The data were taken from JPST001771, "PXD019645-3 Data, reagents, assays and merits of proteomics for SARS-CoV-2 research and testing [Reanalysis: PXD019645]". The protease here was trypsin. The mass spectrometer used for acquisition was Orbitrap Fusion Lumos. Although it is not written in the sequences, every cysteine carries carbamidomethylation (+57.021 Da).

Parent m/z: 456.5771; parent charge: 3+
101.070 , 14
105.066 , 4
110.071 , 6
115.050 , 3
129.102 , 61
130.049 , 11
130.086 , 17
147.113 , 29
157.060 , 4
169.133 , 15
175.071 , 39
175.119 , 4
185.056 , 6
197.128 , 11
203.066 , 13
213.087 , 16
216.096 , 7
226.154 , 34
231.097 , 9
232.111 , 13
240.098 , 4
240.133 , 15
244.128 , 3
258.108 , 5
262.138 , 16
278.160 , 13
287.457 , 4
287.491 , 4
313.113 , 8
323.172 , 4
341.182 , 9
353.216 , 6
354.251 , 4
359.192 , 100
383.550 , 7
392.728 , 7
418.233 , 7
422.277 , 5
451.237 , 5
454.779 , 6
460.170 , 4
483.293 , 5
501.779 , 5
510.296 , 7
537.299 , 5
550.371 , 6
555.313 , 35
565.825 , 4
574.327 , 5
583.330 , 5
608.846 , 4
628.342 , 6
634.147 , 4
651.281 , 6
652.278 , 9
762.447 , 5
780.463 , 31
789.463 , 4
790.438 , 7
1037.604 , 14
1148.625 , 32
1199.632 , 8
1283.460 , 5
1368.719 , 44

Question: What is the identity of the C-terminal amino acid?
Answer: Lysine (K).

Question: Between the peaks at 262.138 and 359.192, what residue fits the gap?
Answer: The gap comes to 97.054. The residue that fits is proline (P), residue mass 97.053.

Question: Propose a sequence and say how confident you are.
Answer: DSQEKPKPVPDK
Assignment confidence: 0.99
Other contenders: none close

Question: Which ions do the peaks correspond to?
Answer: 101.07 (imm(Q)), 129.10 (y1-H2O), 130.09 (y1-NH3), 147.11 (y1), 169.13 (internal PV-CO), 175.07 (a2), 185.06 (b2-H2O), 197.13 (internal PV), 203.07 (b2), 213.09 (internal PD), 216.10 (internal SQ), 226.15 (internal KP), 240.10 (internal QE-H2O), 244.13 (y2-H2O), 258.11 (internal QE), 262.14 (y2), 278.16 (y5++), 313.11 (b3-H2O), 341.18 (y3-H2O), 354.25 (internal KPK), 359.19 (y3), 418.23 (y11+++), 422.28 (internal PKPV), 454.78 (y8++), 460.17 (b4), 483.29 (internal EKPK), 510.30 (y9-H2O++), 537.30 (y5-H2O), 555.31 (y5), 574.33 (y10-H2O++), 583.33 (y10++), 762.45 (y7-H2O), 780.46 (y7), 1037.60 (y9), 1148.63 (y10-NH3)